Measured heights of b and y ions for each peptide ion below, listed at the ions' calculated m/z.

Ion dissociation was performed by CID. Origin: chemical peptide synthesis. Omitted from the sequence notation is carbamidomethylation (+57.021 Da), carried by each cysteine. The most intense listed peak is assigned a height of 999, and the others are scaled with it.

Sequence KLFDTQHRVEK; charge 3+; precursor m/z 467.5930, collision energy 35
147.113 14 y1
195.131 2 b3^2+
242.186 9 b2
266.166 1 y4^2+
276.155 7 y2
303.168 1 b5^2+
334.696 15 y5^2+
367.198 2 b6^2+
375.224 8 y3
389.255 6 b3
398.725 4 y6^2+
435.727 8 b7^2+
449.249 265 y7^2+
504.282 79 b4
506.762 28 y8^2+
513.778 13 b8^2+
531.325 16 y4
563.312 35 b9^2+
580.296 581 y9^2+
605.329 12 b5
627.833 277 b10^2+
636.838 999 y10^2+
668.384 29 y5
733.388 5 b6
796.442 2 y6
870.447 1 b7
897.490 2 y7
1012.517 2 y8
1026.548 1 b8
1125.616 1 b9
1159.585 1 y9

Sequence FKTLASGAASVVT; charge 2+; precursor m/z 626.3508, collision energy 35
219.134 226 y2
276.171 213 b2
318.202 25 y3
353.200 8 b7^2+
377.218 25 b3
405.234 57 y4
424.237 14 b9^2+
467.753 29 b10^2+
476.271 76 y5
490.302 157 b4
517.287 340 b11^2+
547.309 22 y6
552.817 752 y12^2+
561.340 430 b5
566.822 984 b12^2+
604.330 94 y7
648.372 157 b6
691.362 237 y8
705.393 48 b7
762.399 146 y9
776.430 262 b8
847.467 334 b9
875.483 51 y10
934.499 175 b10
976.531 98 y11
1033.568 999 b11
1104.626 4 y12
1132.636 174 b12

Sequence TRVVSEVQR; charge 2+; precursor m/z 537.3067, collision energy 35
175.119 218 y1
258.156 210 b2
272.166 2 b5^2+
303.178 47 y2
336.687 19 b6^2+
357.224 60 b3
359.198 3 y6^2+
386.222 43 b7^2+
402.246 759 y3
408.732 6 y7^2+
450.251 9 b8^2+
456.293 150 b4
486.783 138 y8^2+
531.289 104 y4
543.325 38 b5
618.321 489 y5
672.367 898 b6
717.389 541 y6
771.436 451 b7
816.457 999 y7
899.495 608 b8
972.559 1 y8

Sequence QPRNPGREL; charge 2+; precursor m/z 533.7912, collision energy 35
226.119 16 b2
261.145 15 y2
286.164 4 y5^2+
297.161 4 b5^2+
343.185 13 y6^2+
382.220 60 b3
403.723 275 b7^2+
417.246 50 y3
421.236 786 y7^2+
468.244 999 b8^2+
469.762 157 y8^2+
474.267 72 y4
496.263 165 b4
571.320 300 y5
593.315 16 b5
650.337 42 b6
685.363 143 y6
806.438 3 b7
841.464 37 y7
935.481 7 b8

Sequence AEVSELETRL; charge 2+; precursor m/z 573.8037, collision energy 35
201.087 51 b2
288.203 36 y2
300.155 50 b3
316.192 2 y5^2+
380.714 2 y6^2+
387.187 24 b4
389.251 68 y3
424.230 10 y7^2+
473.764 76 y8^2+
508.256 999 b9^2+
516.230 44 b5
518.293 104 y4
538.285 9 y9^2+
629.314 62 b6
631.377 109 y5
758.357 46 b7
760.420 44 y6
847.452 136 y7
859.404 24 b8
946.520 72 y8
1015.505 62 b9

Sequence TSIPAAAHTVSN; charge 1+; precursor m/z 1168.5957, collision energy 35
399.224 7 b4
420.209 27 y4
541.298 7 b6
557.268 277 y5
612.335 10 b7
628.305 95 y6
699.342 87 y7
749.394 251 b8
770.379 29 y8
850.442 667 b9
867.432 910 y9
949.510 999 b10
980.516 161 y10
1036.542 657 b11

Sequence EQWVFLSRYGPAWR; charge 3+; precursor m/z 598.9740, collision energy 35
175.119 1 y1
181.103 1 y2^2+
258.108 33 b2
265.148 24 y4^2+
293.658 12 y5^2+
361.198 7 y2
375.190 11 y6^2+
432.235 8 y3
444.188 9 b3
496.757 145 y8^2+
529.288 98 y4
543.256 13 b4
553.299 220 y9^2+
586.310 67 y5
605.306 1 b9^2+
626.833 999 y10^2+
633.817 5 b10^2+
676.367 200 y11^2+
682.343 1 b11^2+
690.325 3 b5
717.862 2 b12^2+
749.373 95 y6
769.407 308 y12^2+
803.409 4 b6
810.902 1 b13^2+
833.436 10 y13^2+
890.441 2 b7
992.506 1 y8
1046.542 1 b8
1209.605 1 b9
1266.627 1 b10
1363.679 1 b11

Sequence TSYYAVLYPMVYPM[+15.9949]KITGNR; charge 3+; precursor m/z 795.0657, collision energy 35
289.162 3 y2
346.183 18 y3
352.150 48 b3
418.226 4 y7^2+
447.231 21 y4
515.214 75 b4
548.284 81 y9^2+
560.315 26 y5
586.251 85 b5
663.339 50 y11^2+
685.319 174 b6
688.410 79 y6
711.865 539 y12^2+
835.445 20 y7
849.939 999 y14^2+
899.473 772 y15^2+
912.441 19 b15^2+
932.498 163 y8
934.992 866 y16^2+
961.467 116 b8
968.983 17 b16^2+
1016.523 488 y17^2+
1019.507 40 b17^2+
1048.018 10 b18^2+
1058.519 22 b9
1095.562 110 y9
1141.571 7 y19^2+
1189.560 33 b10
1194.630 18 y10
1288.628 8 b11
1325.670 19 y11
1422.723 4 y12
1451.692 10 b12

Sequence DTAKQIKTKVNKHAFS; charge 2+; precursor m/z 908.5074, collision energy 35
324.155 2 y3
416.214 28 b4
461.214 163 y4
516.285 9 y9^2+
544.273 116 b5
557.335 4 b10^2+
580.333 65 y10^2+
589.309 74 y5
614.356 5 b11^2+
657.357 149 b6
678.404 77 b12^2+
703.352 99 y6
746.933 107 b13^2+
764.952 103 y13^2+
782.452 717 b14^2+
785.452 229 b7
800.470 59 y14^2+
802.421 138 y7
850.994 466 y15^2+
855.986 999 b15^2+
886.499 61 b8
930.516 85 y8
1014.594 89 b9
1031.563 185 y9
1113.663 129 b10
1159.658 168 y10
1227.706 91 b11
1272.742 129 y11
1355.801 269 b12
1400.801 50 y12
1528.896 7 y13

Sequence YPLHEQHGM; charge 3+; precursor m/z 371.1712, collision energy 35
150.058 8 y1
207.080 21 y2
236.602 1 y4^2+
256.137 24 b4^2+
261.123 12 b2
301.124 10 y5^2+
320.658 4 b5^2+
344.139 35 y3
374.207 1 b3
384.687 2 b6^2+
426.195 119 y7^2+
453.217 29 b7^2+
472.197 15 y4
474.721 999 y8^2+
481.728 51 b8^2+
511.266 8 b4
601.240 15 y5
640.309 1 b5
738.299 15 y6
768.367 1 b6
851.383 1 y7
905.426 1 b7